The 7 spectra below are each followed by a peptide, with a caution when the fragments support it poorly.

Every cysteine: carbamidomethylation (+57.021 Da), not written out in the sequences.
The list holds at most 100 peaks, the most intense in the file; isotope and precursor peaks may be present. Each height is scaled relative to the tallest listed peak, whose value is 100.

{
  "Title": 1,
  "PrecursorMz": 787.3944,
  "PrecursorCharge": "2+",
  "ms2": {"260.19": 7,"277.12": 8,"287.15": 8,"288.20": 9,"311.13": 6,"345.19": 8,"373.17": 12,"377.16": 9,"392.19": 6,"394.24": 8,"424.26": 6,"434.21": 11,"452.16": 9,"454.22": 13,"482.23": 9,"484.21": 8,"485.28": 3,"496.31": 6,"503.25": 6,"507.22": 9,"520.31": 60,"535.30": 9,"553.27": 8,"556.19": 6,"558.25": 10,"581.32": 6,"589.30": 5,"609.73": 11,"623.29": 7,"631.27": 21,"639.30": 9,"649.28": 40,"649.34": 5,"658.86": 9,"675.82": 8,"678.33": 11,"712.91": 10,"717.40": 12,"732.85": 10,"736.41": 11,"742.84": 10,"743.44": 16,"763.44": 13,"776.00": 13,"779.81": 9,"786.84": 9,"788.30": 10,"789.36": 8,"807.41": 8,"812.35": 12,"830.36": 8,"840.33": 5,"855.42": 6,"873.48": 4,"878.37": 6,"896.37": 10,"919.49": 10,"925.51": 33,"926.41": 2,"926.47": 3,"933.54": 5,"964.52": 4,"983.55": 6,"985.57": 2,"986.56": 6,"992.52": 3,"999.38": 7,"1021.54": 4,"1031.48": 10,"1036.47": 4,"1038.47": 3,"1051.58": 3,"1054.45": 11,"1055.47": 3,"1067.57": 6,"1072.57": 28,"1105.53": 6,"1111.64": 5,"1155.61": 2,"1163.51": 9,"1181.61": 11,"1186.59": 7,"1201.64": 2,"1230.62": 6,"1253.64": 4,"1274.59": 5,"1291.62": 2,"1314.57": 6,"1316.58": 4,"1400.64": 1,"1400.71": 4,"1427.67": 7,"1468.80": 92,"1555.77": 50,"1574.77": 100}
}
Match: EEDKFYLEPYLK
Certainty: 99%
Explained intensity: 25%
Species: Mus musculus
Termini: one end was not made by the enzyme
Assigned peaks: y2 at 260.19; y4 at 520.31; y7 at 925.51; y8 at 1072.57; b5 at 649.28; b6 at 812.35; b8 at 1054.45; b10 at 1314.57; b11 at 1427.67; y10-H2O++ at 649.34; b4-H2O at 484.21; b5-H2O at 631.27; b7-H2O++ at 454.22; b8-H2O at 1036.47; internal YLEP at 503.25

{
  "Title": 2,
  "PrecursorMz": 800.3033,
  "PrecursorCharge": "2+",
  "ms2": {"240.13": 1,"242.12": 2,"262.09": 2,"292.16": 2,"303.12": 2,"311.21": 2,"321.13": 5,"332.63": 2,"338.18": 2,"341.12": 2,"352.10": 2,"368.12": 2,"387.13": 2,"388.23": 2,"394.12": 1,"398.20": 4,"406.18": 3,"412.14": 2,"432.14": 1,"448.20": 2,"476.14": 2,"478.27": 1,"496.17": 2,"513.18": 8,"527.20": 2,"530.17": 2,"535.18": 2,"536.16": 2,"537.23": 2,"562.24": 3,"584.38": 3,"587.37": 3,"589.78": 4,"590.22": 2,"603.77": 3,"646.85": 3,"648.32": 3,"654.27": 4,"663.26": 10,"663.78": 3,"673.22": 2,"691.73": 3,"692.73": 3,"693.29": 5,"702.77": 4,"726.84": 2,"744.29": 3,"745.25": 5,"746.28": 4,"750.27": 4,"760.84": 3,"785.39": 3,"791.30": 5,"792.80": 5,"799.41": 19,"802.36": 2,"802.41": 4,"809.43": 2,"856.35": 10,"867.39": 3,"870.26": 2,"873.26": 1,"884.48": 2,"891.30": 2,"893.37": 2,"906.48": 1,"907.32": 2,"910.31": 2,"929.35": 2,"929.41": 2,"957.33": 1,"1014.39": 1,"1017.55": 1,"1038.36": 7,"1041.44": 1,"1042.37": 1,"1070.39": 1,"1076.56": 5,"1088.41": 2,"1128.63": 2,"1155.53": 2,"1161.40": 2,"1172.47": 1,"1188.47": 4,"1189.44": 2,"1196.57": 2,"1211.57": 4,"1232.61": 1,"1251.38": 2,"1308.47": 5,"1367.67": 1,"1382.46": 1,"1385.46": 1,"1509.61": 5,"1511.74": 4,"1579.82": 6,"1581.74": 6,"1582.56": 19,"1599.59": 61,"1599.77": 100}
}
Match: NCHTCAYMNDDAK
Certainty: 99%
Explained intensity: 29%
Species: Mus musculus
Termini: one end was not made by the enzyme
Assigned peaks: y4 at 448.20; y5 at 562.24; y6 at 693.29; y7 at 856.35; y10 at 1188.47; y11++ at 663.26; b3 at 412.14; b4 at 513.18; b5 at 673.22; b7 at 907.32; b8 at 1038.36; b11 at 1382.46; b11++ at 691.73; y9-NH3 at 1070.39; y11-NH3 at 1308.47; y11-H2O++ at 654.27; b3-H2O at 394.12; prec-H2O++ at 791.30; prec at 1599.59

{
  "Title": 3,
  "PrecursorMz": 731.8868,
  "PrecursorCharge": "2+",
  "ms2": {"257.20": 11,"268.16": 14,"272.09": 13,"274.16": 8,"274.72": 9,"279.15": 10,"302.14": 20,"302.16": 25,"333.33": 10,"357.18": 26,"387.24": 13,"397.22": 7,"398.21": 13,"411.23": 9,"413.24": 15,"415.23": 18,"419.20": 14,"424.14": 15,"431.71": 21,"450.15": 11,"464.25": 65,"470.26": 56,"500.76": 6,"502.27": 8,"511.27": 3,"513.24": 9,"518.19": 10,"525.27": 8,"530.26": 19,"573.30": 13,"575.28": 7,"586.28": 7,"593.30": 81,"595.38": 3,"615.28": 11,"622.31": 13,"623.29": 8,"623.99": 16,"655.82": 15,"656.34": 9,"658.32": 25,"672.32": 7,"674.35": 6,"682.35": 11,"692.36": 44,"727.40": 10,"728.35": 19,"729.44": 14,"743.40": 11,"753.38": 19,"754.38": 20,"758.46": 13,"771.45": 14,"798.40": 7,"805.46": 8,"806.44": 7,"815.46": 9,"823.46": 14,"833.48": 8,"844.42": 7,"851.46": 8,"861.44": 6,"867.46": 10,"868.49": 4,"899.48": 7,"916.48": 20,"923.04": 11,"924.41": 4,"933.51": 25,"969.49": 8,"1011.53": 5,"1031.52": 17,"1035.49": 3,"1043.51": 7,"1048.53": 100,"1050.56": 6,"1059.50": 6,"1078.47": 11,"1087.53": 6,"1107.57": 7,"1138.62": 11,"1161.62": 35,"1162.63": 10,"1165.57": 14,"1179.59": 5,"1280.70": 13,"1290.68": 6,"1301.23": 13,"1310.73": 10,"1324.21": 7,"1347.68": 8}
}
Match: (+26)-QFIDQLVESVMK
Certainty: 85%
Next best: something else 15%
Explained intensity: 49%
Assigned peaks: y4 at 464.25; y5 at 593.30; y6 at 692.36; y7 at 805.46; y8 at 933.51; y9 at 1048.53; y10 at 1161.62; b3 at 415.23; b4 at 530.26; b5 at 658.32; y5-H2O at 575.28; y6-H2O at 674.35; y8-NH3 at 916.48; y9-NH3 at 1031.52; y11-H2O at 1290.68; b3-H2O at 397.22; b3-NH3 at 398.21; b4-NH3 at 513.24; b6-H2O at 753.38; b6-NH3 at 754.38; a2 at 274.16; a3 at 387.24; a4 at 502.27; internal IDQ at 357.18; internal IDQL at 470.26

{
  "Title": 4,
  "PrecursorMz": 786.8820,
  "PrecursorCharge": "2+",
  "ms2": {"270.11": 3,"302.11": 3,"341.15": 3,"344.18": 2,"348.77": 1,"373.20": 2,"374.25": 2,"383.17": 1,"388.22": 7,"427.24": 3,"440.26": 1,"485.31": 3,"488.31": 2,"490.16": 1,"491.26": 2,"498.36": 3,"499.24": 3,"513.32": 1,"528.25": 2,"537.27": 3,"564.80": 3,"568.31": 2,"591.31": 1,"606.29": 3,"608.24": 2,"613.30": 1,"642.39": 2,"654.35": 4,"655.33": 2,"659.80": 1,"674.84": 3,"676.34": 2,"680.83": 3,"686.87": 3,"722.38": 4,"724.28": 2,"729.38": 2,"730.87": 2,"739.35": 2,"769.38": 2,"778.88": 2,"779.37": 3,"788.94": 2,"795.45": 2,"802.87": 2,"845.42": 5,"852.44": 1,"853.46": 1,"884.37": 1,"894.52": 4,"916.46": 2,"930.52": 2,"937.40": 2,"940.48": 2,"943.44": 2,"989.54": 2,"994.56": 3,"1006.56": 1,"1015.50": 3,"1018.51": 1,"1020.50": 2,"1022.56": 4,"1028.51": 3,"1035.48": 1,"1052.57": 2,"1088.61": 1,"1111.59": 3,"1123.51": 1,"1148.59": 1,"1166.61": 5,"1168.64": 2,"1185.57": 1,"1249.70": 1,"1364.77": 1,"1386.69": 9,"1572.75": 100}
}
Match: DAGYGGLSLSIEGPSK with a sodium ion in place of a proton (+21.982 Da); the site is not settled
Certainty: 40%
Next best: something else 60%
Assigned peaks: y4 at 388.22; y7 at 739.35; y8 at 852.44; y10 at 1052.57; y12 at 1166.61; y14 at 1386.69; y15++ at 729.38; y12-H2O at 1148.59; prec at 1572.75

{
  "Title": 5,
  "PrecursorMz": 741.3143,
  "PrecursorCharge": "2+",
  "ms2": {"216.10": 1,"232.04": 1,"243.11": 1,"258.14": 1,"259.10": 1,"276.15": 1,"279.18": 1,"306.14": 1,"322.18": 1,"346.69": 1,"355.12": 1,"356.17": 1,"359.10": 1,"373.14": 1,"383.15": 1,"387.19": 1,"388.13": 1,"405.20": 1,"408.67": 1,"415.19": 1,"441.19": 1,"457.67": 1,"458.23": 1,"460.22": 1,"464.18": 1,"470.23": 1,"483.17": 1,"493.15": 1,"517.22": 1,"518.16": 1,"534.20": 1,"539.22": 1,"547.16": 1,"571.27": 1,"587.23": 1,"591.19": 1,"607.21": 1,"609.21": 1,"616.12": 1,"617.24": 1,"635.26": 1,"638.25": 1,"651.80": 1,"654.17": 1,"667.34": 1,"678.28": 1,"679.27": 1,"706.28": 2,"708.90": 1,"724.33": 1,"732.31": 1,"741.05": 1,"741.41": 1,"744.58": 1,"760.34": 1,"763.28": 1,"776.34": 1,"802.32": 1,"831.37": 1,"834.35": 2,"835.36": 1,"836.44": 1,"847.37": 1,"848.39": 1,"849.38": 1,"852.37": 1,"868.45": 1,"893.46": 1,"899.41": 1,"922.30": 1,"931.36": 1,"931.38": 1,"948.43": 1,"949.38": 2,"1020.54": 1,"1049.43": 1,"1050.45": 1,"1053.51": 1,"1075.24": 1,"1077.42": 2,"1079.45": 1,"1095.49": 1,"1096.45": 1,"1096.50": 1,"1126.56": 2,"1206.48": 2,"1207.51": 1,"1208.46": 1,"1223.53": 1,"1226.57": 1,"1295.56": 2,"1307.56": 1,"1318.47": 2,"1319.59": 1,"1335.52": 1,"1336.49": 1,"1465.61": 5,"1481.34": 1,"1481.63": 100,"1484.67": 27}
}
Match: M(ox)E(-h2o)QFTAQNEEEK
Certainty: 35%
Next best: something else 65%
Assigned peaks: y2 at 276.15; y3 at 405.20; y6 at 776.34; y7 at 847.37; y8 at 948.43; y9 at 1095.49; y10 at 1223.53; b4 at 534.20; b6 at 706.28; b7 at 834.35; b9 at 1077.42; b10 at 1206.48; b11 at 1335.52; y2-H2O at 258.14; y3-H2O at 387.19; y4-NH3 at 517.22; y7-H2O++ at 415.19; y8-NH3 at 931.38; b5-H2O at 617.24; b8-NH3 at 931.36; b11-NH3 at 1318.47; a6 at 678.28; a9 at 1049.43; prec-H2O++ at 732.31

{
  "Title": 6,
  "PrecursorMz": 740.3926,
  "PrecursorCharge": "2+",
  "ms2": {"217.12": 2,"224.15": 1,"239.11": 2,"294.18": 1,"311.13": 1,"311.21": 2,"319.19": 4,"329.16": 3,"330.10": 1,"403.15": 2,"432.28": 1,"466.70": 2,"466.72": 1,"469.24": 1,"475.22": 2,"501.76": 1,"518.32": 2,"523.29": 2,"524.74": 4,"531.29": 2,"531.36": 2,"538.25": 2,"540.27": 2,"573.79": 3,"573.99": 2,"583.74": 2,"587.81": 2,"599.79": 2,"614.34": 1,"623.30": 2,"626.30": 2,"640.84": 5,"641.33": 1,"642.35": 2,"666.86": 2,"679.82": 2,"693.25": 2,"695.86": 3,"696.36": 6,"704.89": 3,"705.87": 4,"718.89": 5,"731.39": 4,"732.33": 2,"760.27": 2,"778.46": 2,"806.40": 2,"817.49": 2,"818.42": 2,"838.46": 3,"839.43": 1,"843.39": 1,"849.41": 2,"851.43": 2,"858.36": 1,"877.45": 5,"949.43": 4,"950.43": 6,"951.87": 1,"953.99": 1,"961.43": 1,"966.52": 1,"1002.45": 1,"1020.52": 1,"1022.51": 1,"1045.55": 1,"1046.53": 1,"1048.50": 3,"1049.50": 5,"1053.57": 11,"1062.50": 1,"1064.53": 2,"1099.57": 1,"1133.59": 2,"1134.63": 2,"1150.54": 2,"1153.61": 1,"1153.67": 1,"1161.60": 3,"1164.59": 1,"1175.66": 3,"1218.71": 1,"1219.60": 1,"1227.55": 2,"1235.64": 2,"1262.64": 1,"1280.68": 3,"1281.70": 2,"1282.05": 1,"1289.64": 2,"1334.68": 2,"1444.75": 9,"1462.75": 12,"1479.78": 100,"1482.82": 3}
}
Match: AQQVSQGLDVLTAK with a sodium ion in place of a proton (+21.982 Da); the site is not settled
Certainty: 90%
Species: Mus musculus
Assigned peaks: y4 at 432.28; y5 at 531.36; y8 at 838.46; y9 at 966.52; y10 at 1053.57; y12 at 1280.68; y12++ at 640.84; y13++ at 704.89; b9 at 949.43; b10 at 1048.50; b11 at 1161.60; b12 at 1262.64; y11-H2O at 1134.63; y13-H2O++ at 695.86; y13-NH3++ at 696.36; b3-NH3 at 311.13; a11 at 1133.59; prec-H2O++ at 731.39; prec at 1479.78

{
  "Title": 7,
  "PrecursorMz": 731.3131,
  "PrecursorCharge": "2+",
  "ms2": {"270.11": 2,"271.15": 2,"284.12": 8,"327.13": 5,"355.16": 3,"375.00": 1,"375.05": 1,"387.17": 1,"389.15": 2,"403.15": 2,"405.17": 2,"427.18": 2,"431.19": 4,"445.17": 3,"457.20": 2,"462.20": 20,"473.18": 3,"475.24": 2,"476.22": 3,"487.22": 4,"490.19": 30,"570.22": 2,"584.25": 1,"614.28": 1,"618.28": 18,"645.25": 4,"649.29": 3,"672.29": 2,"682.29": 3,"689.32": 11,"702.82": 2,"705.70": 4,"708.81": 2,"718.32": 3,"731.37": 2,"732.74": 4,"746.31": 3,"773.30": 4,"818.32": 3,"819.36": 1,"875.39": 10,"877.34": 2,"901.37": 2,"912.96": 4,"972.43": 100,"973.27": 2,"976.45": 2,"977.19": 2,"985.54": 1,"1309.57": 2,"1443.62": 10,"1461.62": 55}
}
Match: GPDGYPGEAGSP(ox)GER
Certainty: 70%
Next best: something else 30%
Assigned peaks: y6 at 618.28; y7 at 689.32; y9 at 875.39; y10 at 972.43; y14++ at 702.82; b3 at 270.11; b4 at 327.13; b5 at 490.19; b8 at 773.30; b10 at 901.37; y4-NH3 at 457.20; y7-NH3 at 672.29; a5 at 462.20; prec at 1461.62; internal PGEA at 355.16

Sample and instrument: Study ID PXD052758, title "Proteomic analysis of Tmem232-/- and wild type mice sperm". The origin of the sample is Mus musculus. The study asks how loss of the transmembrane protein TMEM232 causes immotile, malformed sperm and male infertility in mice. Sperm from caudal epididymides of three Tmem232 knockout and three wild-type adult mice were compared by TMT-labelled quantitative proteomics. The protease here was trypsin. Instrument | timsTOF Pro. Processing: isotope clusters collapsed and converted to charge 1; other peaks left as measured.